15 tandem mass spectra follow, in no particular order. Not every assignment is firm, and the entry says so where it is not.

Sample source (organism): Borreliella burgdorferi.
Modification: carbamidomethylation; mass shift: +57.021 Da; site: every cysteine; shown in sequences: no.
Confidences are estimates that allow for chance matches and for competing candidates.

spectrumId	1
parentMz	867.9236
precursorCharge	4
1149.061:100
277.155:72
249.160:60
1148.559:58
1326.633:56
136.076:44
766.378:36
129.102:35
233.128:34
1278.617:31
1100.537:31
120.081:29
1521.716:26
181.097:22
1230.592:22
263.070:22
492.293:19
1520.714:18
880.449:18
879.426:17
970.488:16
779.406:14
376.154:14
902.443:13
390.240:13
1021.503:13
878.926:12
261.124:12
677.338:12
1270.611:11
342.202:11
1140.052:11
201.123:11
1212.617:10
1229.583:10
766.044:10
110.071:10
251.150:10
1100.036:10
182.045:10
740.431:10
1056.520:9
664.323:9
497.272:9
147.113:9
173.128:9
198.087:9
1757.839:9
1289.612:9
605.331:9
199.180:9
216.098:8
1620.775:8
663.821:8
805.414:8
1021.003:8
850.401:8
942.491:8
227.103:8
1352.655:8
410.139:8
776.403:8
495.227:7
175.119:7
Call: LYILDM[+15.9949]FPYPSANGLHVGHPEGYTATDIFGR selected as M+1
Chance of being right: 85%
Could also be: anything else, 15%
Molecular formula: C160H231N39O46S
Neutral mass: 3467.665 Da (M+1 peak)
Ions assigned:
110.071  imm(H)
120.081  imm(F)
136.076  imm(Y)
175.119  y1
227.103  int(PE)
233.128  int(PY-CO)
249.160  a2
251.150  int(LH)
261.124  int(PY)
263.070  int(DM[+15.9949])
277.155  b2
342.202  int(ILD)
376.154  int(LDM[+15.9949])
390.240  b3
410.139  int(DM[+15.9949]F)
492.293  y4
663.821  y12(2+)
664.323  y12(2+) 13C
766.044  y22(3+)
766.378  y22(3+) 13C
779.406  y7
878.926  y16(2+)
879.426  y16(2+) 13C
880.449  y8
1021.003  y19(2+)
1021.503  y19(2+) 13C
1056.520  y20(2+)
1100.036  y21(2+)
1100.537  y10
1140.052  y22-NH3(2+)
1148.559  y22(2+)
1149.061  y22(2+) 13C
1229.583  y11
1230.592  y11 13C
1278.617  y24(2+)
1326.633  y12
1520.714  y14
1521.716  y14 13C

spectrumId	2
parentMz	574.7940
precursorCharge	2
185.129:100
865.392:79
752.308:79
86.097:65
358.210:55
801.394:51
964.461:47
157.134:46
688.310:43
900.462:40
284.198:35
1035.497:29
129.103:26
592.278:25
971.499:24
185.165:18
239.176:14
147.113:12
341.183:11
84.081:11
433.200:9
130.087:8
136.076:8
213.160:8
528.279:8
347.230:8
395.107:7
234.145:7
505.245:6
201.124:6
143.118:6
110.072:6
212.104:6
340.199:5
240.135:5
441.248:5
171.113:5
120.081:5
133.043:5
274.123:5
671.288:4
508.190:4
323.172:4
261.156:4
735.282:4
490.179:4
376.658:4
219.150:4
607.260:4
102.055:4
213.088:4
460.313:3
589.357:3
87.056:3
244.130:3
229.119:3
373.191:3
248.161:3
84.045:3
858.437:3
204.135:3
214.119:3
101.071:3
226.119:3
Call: IAVLCSM[+15.9949]PNK
Chance of being right: 99%
Molecular formula: C48H85N13O15S2
Error: +0.4 ppm
Neutral mass: 1147.573 Da
Ions assigned:
84.081  imm(K-NH3)
86.097  imm(L/I)
87.056  imm(N)
129.103  y1-H2O
130.087  y1-NH3
133.043  imm(C(cam))
143.118  int(AV-CO)
147.113  y1
157.134  a2
171.113  int(AV)
185.129  b2
185.165  int(VL-CO)
212.104  int(PN)
213.160  int(VL)
244.130  y2-NH3
261.156  y2
274.123  int(LC)
284.198  b3
340.199  y3-H2O
341.183  y3-NH3
358.210  y3
373.191  int(VLC)
376.658  y6(2+)
395.107  int(CSM[+15.9949])
433.200  y7(2+)
441.248  y4-CH4SO
505.245  y4
508.190  int(LCSM[+15.9949])
528.279  y5-CH4SO
592.278  y5
688.310  y6-CH4SO
735.282  y6-NH3
752.308  y6
801.394  y7-CH4SO
865.392  y7
900.462  y8-CH4SO
964.461  y8
971.499  y9-CH4SO
1035.497  y9

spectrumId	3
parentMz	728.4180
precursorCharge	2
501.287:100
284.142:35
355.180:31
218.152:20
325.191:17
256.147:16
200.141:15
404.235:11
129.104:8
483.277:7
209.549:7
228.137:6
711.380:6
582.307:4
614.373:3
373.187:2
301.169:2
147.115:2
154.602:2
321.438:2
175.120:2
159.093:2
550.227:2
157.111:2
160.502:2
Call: unassigned
Neutral mass: 1454.821 Da

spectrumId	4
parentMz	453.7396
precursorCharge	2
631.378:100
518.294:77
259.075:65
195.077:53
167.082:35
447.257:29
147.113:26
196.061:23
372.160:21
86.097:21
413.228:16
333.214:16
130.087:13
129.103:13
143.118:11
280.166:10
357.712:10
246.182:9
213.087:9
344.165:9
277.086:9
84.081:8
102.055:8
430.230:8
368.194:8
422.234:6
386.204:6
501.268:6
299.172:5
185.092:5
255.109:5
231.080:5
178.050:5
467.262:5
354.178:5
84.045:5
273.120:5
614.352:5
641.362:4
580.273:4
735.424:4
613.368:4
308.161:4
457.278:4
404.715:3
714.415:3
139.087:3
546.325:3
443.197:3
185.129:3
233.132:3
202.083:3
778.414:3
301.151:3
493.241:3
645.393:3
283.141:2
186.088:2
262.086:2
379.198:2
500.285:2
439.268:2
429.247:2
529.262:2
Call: no peptide assigned
Neutral mass: 905.465 Da

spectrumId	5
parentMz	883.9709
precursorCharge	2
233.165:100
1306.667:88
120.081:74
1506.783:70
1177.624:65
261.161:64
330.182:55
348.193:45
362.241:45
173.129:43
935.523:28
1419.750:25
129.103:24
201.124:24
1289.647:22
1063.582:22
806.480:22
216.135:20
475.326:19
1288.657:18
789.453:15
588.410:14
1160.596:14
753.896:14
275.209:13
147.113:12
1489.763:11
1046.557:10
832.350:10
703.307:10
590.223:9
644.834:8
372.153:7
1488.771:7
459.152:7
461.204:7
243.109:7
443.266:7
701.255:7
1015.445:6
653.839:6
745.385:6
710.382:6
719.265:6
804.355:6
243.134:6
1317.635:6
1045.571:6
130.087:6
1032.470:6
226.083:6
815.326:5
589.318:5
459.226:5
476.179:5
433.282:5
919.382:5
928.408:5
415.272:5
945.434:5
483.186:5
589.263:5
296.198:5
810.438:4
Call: no reliable match
Neutral mass: 1765.927 Da

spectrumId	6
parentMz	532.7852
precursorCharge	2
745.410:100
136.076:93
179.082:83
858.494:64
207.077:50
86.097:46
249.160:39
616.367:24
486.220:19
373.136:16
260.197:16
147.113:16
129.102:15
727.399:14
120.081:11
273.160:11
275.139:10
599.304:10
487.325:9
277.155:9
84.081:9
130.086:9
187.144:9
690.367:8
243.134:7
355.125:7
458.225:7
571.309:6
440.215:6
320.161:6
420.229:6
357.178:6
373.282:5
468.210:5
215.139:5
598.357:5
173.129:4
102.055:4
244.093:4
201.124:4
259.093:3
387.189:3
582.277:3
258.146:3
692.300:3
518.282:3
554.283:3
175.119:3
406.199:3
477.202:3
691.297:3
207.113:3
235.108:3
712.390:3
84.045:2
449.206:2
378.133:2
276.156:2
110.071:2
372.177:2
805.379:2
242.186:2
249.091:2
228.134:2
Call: [+42.0106]-YLEENILK selected as M+1
Chance of being right: 90%
Molecular formula: C49H78N10O16
Neutral mass: 1063.556 Da (M+1 peak)
Ions assigned:
84.045  imm(E-H2O)
84.081  imm(K-NH3)
86.097  imm(L/I)
102.055  imm(E)
129.102  y1-H2O
130.086  y1-NH3
136.076  imm(Y)
147.113  y1
215.139  int(LE-CO)
228.134  int(NI)
242.186  y2-H2O
243.134  int(LE)
244.093  int(EN)
259.093  int(EE)
260.197  y2
355.125  int(EEN-H2O)
357.178  int(ENI)
372.177  int(LEE)
373.136  int(EEN)
373.282  y3
486.220  int(LEEN)
487.325  y4
598.357  y5-H2O
616.367  y5
691.297  b5
692.300  b5 13C
727.399  y6-H2O
745.410  y6
858.494  y7

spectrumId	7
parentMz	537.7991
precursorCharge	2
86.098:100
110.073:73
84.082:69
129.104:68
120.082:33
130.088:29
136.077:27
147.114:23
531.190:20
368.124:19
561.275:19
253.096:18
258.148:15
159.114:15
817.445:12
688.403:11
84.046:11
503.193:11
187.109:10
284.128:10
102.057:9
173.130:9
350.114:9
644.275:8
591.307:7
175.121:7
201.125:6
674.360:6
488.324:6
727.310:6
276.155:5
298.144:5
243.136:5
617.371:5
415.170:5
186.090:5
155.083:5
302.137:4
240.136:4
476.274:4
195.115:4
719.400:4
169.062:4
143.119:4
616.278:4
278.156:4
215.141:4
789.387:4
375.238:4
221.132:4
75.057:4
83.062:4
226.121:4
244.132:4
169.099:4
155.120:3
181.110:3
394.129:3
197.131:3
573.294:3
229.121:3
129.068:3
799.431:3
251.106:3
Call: KEINNTIN[+0.9840]K
Chance of being right: 98%
Molecular formula: C45H79N13O17
Error: +11.1 ppm
Neutral mass: 1073.584 Da
Ions assigned:
84.046  imm(E-H2O)
84.082  imm(K-NH3)
86.098  imm(L/I)
102.057  imm(E)
129.104  y1-H2O
130.088  y1-NH3
147.114  y1
240.136  b2-H2O
243.136  b4(2+)
244.132  y2-H2O
258.148  b2
476.274  y4
573.294  y5-NH3
799.431  y7-H2O
817.445  y7

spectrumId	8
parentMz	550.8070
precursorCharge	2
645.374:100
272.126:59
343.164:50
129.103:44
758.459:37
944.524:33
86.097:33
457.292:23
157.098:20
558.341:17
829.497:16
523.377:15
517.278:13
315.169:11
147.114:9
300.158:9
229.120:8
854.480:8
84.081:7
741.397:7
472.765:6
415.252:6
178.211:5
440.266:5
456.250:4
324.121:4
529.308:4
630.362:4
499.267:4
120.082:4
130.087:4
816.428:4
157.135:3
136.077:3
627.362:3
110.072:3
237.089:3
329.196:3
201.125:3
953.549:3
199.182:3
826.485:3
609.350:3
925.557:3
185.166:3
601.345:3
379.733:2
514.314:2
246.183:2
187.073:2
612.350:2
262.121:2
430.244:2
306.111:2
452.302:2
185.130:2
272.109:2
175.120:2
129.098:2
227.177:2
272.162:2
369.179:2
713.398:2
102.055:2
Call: [+42.0106]-IDAISTPGRK selected as M+1
Chance of being right: 90%
Molecular formula: C47H82N14O16
Neutral mass: 1099.599 Da (M+1 peak)
Ions assigned:
84.081  imm(K-NH3)
86.097  imm(L/I)
129.103  y1-H2O
130.087  y1-NH3
147.114  y1
157.135  int(AI-CO)
185.130  int(AI)
187.073  int(DA)
201.125  int(IS)
272.162  int(AIS)
300.158  int(DAI)
343.164  int(STPG)
379.733  y7(2+)
415.252  y8(2+)
440.266  y4-NH3
457.292  y4
472.765  y9(2+)
558.341  y5
627.362  y6-H2O
645.374  y6
758.459  y7
829.497  y8
944.524  y9

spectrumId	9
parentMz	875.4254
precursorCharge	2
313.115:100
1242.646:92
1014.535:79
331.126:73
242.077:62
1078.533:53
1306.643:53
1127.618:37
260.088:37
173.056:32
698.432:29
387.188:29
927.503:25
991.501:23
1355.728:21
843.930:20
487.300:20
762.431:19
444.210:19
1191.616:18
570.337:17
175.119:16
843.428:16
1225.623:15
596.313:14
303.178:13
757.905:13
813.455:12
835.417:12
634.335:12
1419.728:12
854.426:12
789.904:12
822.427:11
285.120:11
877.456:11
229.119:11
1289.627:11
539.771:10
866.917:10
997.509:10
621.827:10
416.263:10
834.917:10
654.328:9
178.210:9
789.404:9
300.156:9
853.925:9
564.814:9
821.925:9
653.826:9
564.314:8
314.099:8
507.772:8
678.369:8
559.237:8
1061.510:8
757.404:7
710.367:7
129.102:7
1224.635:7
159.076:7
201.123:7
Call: [+42.0106]-ESAIDLSNDKM[+15.9949]ALQR selected as M+1
Chance of being right: 90%
Molecular formula: C71H121N21O28S
Neutral mass: 1748.836 Da (M+1 peak)
Ions assigned:
175.119  y1
300.156  int(AID)
303.178  y2
387.188  int(SAID)
416.263  y3
487.300  y4
507.772  y9-CH4SO(2+)
539.771  y9(2+)
564.314  y10-CH4SO(2+)
564.814  y10-CH4SO(2+) 13C
570.337  y5-CH4SO
596.313  y10(2+)
621.827  y11-CH4SO(2+)
634.335  y5
653.826  y11(2+)
654.328  y11(2+) 13C
678.369  y12-CH4SO(2+)
698.432  y6-CH4SO
710.367  y12(2+)
757.404  y14-CH4SO(2+)
757.905  y14-CH4SO(2+) 13C
762.431  y6
789.404  y14(2+)
789.904  y14(2+) 13C
813.455  y7-CH4SO
877.456  y7
927.503  y8-CH4SO
991.501  y8
1014.535  y9-CH4SO
1061.510  y9-NH3
1078.533  y9
1127.618  y10-CH4SO
1191.616  y10
1242.646  y11-CH4SO
1289.627  y11-NH3
1306.643  y11
1355.728  y12-CH4SO
1419.728  y12

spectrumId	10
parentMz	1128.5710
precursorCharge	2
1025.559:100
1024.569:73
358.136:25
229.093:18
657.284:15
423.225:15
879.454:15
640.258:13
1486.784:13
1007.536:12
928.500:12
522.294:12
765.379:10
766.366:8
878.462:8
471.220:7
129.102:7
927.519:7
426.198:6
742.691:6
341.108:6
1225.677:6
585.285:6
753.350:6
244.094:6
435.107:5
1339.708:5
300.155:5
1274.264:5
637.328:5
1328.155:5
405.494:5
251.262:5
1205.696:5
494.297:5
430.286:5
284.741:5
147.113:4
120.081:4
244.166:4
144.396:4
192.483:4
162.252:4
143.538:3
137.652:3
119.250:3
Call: NNEIDAIFNSIPPDIVN[+0.9840]EIK
Chance of being right: 90%
Could also be: NNEIDAIFN[+0.9840]SIPPDIVNEIK, 10%
The fragments leave the site open.
Molecular formula: C100H158N24O35
Error: -2.1 ppm
Neutral mass: 2255.127 Da
Ions assigned under the best match:
120.081  imm(F)
129.102  y1-H2O
147.113  y1
229.093  b2
244.094  int(NE)
300.155  int(IDA)
341.108  b3-NH3
358.136  b3
423.225  int(IPPD)
471.220  b4
522.294  int(PPDIV)
637.328  int(PPDIVN[+0.9840])
640.258  b6-NH3
657.284  b6
928.500  y8
1007.536  y9-H2O
1025.559  y9
1225.677  y11
1339.708  y12
1486.784  y13

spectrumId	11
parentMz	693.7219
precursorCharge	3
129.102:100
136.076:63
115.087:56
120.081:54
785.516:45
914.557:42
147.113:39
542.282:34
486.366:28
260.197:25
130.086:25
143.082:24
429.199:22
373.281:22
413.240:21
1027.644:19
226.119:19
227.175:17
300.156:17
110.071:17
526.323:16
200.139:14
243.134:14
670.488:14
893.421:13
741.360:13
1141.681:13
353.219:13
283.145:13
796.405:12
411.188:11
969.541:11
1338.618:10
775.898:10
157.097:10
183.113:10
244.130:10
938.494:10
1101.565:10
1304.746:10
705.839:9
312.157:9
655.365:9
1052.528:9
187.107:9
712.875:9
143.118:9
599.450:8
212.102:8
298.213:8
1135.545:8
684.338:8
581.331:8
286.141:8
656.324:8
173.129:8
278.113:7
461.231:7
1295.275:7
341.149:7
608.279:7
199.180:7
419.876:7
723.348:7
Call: [+42.0106]-VDKN[+0.9840]KFYNIEDAILLLK
Chance of being right: 55%
Could also be: [+42.0106]-VDKNKFYNIEDAILLLK selected as M+1, 35%
The extra dalton could be deamidation or an isotope peak.
Neutral mass: 2078.144 Da
Ions assigned under the best match:
120.081  imm(F)
129.102  y1-H2O
130.086  y1-NH3
136.076  imm(Y)
147.113  y1
260.197  y2
298.213  int(AIL)
300.156  int(DAI)
373.281  y3
413.240  int(DAIL)
429.199  int(IEDA)
486.366  y4
599.450  y5
670.488  y6
785.516  y7
914.557  y8
969.541  y16(2+)
1027.644  y9
1141.681  y10
1304.746  y11

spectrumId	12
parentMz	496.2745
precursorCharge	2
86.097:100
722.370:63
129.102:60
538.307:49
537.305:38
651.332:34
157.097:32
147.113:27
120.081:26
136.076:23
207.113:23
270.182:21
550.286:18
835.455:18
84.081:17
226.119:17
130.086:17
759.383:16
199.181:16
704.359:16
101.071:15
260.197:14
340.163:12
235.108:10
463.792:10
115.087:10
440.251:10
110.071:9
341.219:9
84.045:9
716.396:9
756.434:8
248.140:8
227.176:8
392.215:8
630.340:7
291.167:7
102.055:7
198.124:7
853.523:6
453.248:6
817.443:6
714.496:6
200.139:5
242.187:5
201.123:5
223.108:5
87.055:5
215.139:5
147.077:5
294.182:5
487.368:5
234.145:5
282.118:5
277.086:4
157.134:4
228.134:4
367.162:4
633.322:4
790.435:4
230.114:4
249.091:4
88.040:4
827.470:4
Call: [+42.0106]-LIATGTTGSK selected as M+1
Chance of being right: 90%
Molecular formula: C42H75N11O16
Neutral mass: 990.534 Da (M+1 peak)
Ions assigned:
84.081  imm(K-NH3)
86.097  imm(L/I)
129.102  y1-H2O
130.086  y1-NH3
147.113  y1
230.114  int(ATG)
234.145  y2
291.167  y3
392.215  y4
550.286  y6
633.322  y7-H2O
651.332  y7
704.359  y8-H2O
722.370  y8
817.443  y9-H2O
835.455  y9

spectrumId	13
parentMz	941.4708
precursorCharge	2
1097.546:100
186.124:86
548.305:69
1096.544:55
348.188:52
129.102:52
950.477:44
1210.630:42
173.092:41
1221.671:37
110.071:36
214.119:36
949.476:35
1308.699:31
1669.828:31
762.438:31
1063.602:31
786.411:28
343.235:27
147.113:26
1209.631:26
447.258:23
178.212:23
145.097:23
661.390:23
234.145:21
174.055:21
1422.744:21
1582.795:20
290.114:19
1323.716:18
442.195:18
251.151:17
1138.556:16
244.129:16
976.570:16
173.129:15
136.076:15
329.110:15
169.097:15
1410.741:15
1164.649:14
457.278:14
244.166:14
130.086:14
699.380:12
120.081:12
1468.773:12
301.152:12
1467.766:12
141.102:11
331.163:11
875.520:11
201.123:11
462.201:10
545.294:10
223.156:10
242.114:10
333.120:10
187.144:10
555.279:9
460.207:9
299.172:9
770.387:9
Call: NVSN[+0.9840]GSLIFYSNQNPVK
Chance of being right: 50%
Could also be: NVSNGSLIFYSN[+0.9840]QNPVK, 30%; NVSNGSLIFYSNQ[+0.9840]NPVK, 20%
The fragments leave the site open.
Neutral mass: 1880.927 Da
Ions assigned under the best match:
120.081  imm(F)
129.102  y1-H2O
130.086  y1-NH3
136.076  imm(Y)
147.113  y1
186.124  a2
214.119  b2
301.152  b3
343.235  y3
457.278  y4
699.380  y6
949.476  y8
1096.544  b10
1209.631  y10

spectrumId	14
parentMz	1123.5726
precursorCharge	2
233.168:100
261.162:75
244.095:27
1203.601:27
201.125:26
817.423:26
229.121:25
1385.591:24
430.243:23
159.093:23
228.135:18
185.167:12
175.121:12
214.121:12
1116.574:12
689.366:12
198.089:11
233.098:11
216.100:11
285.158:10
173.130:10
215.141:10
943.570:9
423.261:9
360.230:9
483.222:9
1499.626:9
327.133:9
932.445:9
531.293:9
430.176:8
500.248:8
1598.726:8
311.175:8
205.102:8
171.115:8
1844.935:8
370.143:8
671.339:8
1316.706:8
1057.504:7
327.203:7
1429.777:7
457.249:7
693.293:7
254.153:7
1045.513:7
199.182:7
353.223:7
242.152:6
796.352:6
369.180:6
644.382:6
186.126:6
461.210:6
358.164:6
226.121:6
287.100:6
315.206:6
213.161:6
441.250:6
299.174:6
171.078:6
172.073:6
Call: no confident match
Neutral mass: 2245.131 Da

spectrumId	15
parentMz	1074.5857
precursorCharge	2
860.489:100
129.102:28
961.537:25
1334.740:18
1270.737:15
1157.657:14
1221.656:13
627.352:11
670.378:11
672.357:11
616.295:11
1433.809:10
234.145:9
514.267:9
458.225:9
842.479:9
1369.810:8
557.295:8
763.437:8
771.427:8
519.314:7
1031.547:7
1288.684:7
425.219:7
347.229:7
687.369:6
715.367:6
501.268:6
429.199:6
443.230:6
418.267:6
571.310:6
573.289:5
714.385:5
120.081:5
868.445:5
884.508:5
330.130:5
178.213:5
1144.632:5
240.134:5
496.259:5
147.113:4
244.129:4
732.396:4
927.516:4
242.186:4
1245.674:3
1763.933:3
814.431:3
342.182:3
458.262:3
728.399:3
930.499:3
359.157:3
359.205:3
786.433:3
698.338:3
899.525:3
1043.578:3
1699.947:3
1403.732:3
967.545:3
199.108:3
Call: [+42.0106]-TLKDDVVIM[+15.9949]ITPPFTALSK selected as M+1
Chance of being right: 99%
Molecular formula: C98H163N21O30S
Neutral mass: 2147.157 Da (M+1 peak)
Ions assigned:
120.081  imm(F)
129.102  y1-H2O
147.113  y1
199.108  int(TP)
234.145  y2
242.186  int(LK)
244.129  int(KD)
330.130  int(DDV)
342.182  int(PPF)
347.229  y3
359.157  int(KDD)
418.267  y4
429.199  int(DDVV)
443.230  int(TPPF)
458.225  int(KDDV)
514.267  int(PPFTA)
519.314  y5
627.352  int(PPFTAL)
732.396  b13-H2O(2+)
763.437  y7
842.479  y8-H2O
860.489  y8
961.537  y9
1157.657  y11-CH4SO
1221.656  y11
1270.737  y12-CH4SO
1334.740  y12
1369.810  y13-CH4SO
1433.809  y13